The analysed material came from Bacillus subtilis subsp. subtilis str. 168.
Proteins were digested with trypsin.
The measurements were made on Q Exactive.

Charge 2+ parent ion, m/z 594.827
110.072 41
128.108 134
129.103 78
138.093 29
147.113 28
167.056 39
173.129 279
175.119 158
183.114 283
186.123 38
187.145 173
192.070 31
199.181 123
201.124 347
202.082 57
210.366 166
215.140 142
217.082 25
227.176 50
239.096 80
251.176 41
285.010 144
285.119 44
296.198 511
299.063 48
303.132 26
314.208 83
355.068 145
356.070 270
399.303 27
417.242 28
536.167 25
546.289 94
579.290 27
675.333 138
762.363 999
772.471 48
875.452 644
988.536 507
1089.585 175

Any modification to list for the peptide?
No, none to report.

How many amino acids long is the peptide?
Residues: 10.

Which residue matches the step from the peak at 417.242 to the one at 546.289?
The residue mass of glutamate (E) is 129.043, which matches the gap of 129.047.

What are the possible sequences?
VTLLSEEIER, 0.99

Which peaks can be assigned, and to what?
y1+ 175.119
y3+ 417.242
y4+ 546.289
y5+ 675.333
y6+ 762.363
y7+ 875.452
y8+ 988.536
y9+ 1089.585
b2+ 201.124
b3+ 314.208
b2-H2O+ 183.114
b3-H2O+ 296.198
a2+ 173.129
internal-TL-CO 187.145
internal-LL-CO 199.181
internal-TL 215.140
internal-SE 217.082
internal-LL 227.176

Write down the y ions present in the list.
y1, y3, y4, y5, y6, y7, y8 and y9.